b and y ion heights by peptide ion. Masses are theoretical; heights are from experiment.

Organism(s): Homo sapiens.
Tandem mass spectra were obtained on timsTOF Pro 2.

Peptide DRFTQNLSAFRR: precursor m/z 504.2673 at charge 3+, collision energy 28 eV
1. (375.224,76) = y6++
2. (419.204,19) = b3
3. (432.246,43) = y7++
4. (496.275,94) = y8++
5. (517.257,80) = b9++
6. (520.251,44) = b4
7. (546.799,98) = y9++
8. (620.333,100) = y10++
9. (636.358,41) = y5
10. (648.310,43) = b5
11. (668.841,52) = b11++
12. (762.353,41) = b6
13. (1033.506,54) = b9

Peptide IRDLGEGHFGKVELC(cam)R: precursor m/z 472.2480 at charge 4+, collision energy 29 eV
1. (335.150,51) = y2
2. (385.219,23) = b3
3. (402.723,46) = y6++
4. (431.234,42) = y7++
5. (439.728,35) = b8++
6. (448.234,28) = y3
7. (498.303,47) = b4
8. (504.768,55) = y8++
9. (513.262,44) = b9++
10. (555.325,27) = b5
11. (573.298,59) = y9++
12. (577.276,100) = y4
13. (601.809,30) = y10++
14. (605.820,37) = b11++
15. (676.345,33) = y5
16. (684.367,63) = b6
17. (694.841,38) = y12++
18. (741.389,25) = b7
19. (861.461,10) = y7
20. (878.448,24) = b8
21. (1082.538,10) = b10

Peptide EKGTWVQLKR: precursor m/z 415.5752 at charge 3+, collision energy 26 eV
1. (303.214,85) = y2
2. (315.166,46) = b3
3. (415.256,59) = y6++
4. (416.214,55) = b4
5. (416.298,100) = y3
6. (465.780,35) = y7++
7. (494.290,81) = y8++
8. (544.357,84) = y4
9. (643.425,96) = y5
10. (829.504,75) = y6

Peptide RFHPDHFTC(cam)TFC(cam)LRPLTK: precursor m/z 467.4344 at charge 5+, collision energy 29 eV
1. (221.121,100) = b3++
2. (248.160,21) = y2
3. (304.177,18) = b2
4. (327.161,46) = b5++
5. (395.691,43) = b6++
6. (441.236,65) = b3
7. (458.297,48) = y4
8. (469.225,21) = b7++
9. (517.794,26) = y8++
10. (519.749,50) = b8++
11. (650.288,56) = b10++
12. (653.315,16) = b5
13. (727.482,38) = y6
14. (790.374,44) = b6
15. (887.513,23) = y7
16. (937.443,10) = b7
17. (1034.582,27) = y8

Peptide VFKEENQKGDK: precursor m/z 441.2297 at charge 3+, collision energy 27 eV
1. (262.140,10) = y2
2. (319.161,95) = y3
3. (345.182,58) = y6++
4. (447.256,100) = y4
5. (474.225,74) = y8++
6. (538.273,69) = y9++
7. (575.315,35) = y5
8. (611.807,78) = y10++
9. (689.358,52) = y6
10. (818.400,40) = y7
11. (947.443,22) = y8
12. (1075.538,38) = y9

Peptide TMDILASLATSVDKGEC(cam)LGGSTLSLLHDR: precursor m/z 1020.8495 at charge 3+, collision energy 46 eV
1. (348.122,100) = b3
2. (427.205,35) = y3
3. (461.206,24) = b4
4. (574.291,36) = b5
5. (645.328,40) = b6
6. (740.405,23) = y6
7. (853.489,47) = y7
8. (916.481,32) = b9
9. (1108.552,55) = y21++
10. (1165.094,44) = y22++
11. (1208.610,84) = y23++
12. (1244.129,34) = y24++
13. (1300.671,9) = y25++
14. (1414.727,22) = y27++

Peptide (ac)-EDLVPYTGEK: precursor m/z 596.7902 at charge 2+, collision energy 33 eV
1. (333.177,100) = y3
2. (596.293,51) = b5
3. (597.288,100) = y5
4. (860.404,21) = b7
5. (1021.520,33) = y9
6. (1046.468,16) = b9

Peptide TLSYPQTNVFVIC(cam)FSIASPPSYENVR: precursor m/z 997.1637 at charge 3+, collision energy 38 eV
1. (274.187,72) = y2
2. (388.230,11) = y3
3. (465.234,22) = b4
4. (481.241,86) = y8++
5. (517.273,38) = y4
6. (524.757,100) = y9++
7. (562.287,25) = b5
8. (690.346,40) = b6
9. (733.867,38) = y13++
10. (864.421,44) = y7
11. (870.425,31) = y15++
12. (905.436,32) = b8
13. (961.474,30) = y8
14. (1004.505,9) = b9
15. (1048.506,9) = y9
16. (1119.543,22) = y10
17. (1214.602,9) = y21++
18. (1232.627,12) = y11
19. (1250.642,33) = b11
20. (1263.128,79) = y22++
21. (1363.726,69) = b12
22. (1466.727,10) = y13
23. (1523.756,19) = b13

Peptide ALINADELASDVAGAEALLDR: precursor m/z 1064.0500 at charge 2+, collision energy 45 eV
1. (290.146,95) = y2
2. (403.230,70) = y3
3. (412.255,27) = b4
4. (483.293,47) = b5
5. (516.314,40) = y4
6. (587.351,100) = y5
7. (598.320,64) = b6
8. (716.394,33) = y6
9. (727.362,75) = b7
10. (787.431,24) = y7
11. (840.446,20) = b8
12. (844.452,53) = y8
13. (911.483,55) = b9
14. (915.489,76) = y9
15. (998.515,58) = b10
16. (1014.558,10) = y10
17. (1113.542,81) = b11
18. (1129.585,11) = y11
19. (1212.611,21) = b12
20. (1216.617,59) = y12
21. (1283.648,10) = b13
22. (1287.654,61) = y13
23. (1400.738,13) = y14
24. (1411.706,37) = b15
25. (1529.781,23) = y15
26. (1540.749,20) = b16
27. (1611.786,14) = b17
28. (1644.807,59) = y16

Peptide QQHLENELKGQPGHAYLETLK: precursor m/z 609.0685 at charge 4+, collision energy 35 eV
1. (260.197,24) = y2
2. (516.280,100) = y9++
3. (603.371,18) = y5
4. (730.368,55) = b13++
5. (766.435,20) = y6
6. (879.396,62) = b7
7. (1020.542,100) = y18++
8. (1128.605,89) = y10

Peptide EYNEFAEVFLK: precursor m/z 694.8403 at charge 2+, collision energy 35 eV
1. (293.113,31) = b2
2. (407.156,33) = b3
3. (407.265,86) = y3
4. (506.334,72) = y4
5. (536.199,6) = b4
6. (635.376,42) = y5
7. (683.267,30) = b5
8. (706.413,100) = y6
9. (754.304,33) = b6
10. (853.482,49) = y7
11. (883.347,11) = b7
12. (982.524,18) = y8
13. (1096.567,12) = y9